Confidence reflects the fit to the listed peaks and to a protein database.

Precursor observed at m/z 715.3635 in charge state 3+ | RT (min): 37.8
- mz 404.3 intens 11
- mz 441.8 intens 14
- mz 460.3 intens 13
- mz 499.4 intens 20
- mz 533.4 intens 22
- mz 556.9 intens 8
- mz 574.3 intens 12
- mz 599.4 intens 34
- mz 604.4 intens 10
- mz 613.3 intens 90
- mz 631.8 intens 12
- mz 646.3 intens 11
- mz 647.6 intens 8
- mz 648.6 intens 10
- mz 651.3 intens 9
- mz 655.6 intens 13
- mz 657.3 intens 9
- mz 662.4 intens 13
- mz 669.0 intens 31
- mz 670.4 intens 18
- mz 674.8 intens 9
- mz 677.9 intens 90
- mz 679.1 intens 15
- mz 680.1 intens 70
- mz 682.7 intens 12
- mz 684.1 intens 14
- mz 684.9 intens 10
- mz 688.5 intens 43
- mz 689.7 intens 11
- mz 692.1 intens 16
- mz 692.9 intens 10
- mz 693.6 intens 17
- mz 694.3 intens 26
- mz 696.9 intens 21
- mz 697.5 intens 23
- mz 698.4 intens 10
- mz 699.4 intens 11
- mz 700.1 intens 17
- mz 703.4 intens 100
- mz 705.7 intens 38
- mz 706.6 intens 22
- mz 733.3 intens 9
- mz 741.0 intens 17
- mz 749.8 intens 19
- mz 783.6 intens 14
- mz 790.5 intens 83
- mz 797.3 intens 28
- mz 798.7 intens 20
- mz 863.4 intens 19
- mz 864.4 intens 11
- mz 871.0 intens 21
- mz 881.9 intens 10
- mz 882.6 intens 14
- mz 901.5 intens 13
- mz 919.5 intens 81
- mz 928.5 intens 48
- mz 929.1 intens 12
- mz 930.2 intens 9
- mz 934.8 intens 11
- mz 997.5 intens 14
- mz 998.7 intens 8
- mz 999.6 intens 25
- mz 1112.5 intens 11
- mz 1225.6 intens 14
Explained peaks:
| m/z | ion |
|---|---|
| 677.9 | b11++ |
| 613.3 | b10++ |
| 790.5 | y7+ |
| 919.5 | y8+ |
| 669.0 | b11-H2O++ |
| 999.6 | b17++ |
| 533.4 | y4+ |
| 871.0 | b15++ |
| 499.4 | b8++ or a4+ |
| 997.5 | b8+ |
| 882.6 | b7+ |
| 1225.6 | b10+ |
| 783.6 | b6+ |
| 441.8 | b7++ |
| 655.6 | b5+ |
| 460.3 | y8++ |
| 901.5 | y8-H2O+ |
| 631.8 | y11++ |
| 574.3 | y10++ |
| 404.3 | y3+ |
| 1112.5 | b9+ |
| 646.3 | y5+ |
| 733.3 | y6+ |
| 556.9 | b9++ |
| 998.7 | b8+ iso1 |
Peptide candidates: {"(+57.02)-VKLEQQVDDLEGSLEQEK": 0.60, "VK(+57.02)LEQQVDDLEGSLEQEK": 0.10}

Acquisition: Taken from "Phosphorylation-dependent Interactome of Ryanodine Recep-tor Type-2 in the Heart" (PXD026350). The material is from Mus musculus. Sample details: material: heart ventricle lysate; treatment: anti-RyR2 antibody. Digested with trypsin. The measurements used LTQ Orbitrap Discovery as the mass spectrometer and CID for fragmentation. Fragment masses are of low resolution, good to about 0.5 m/z.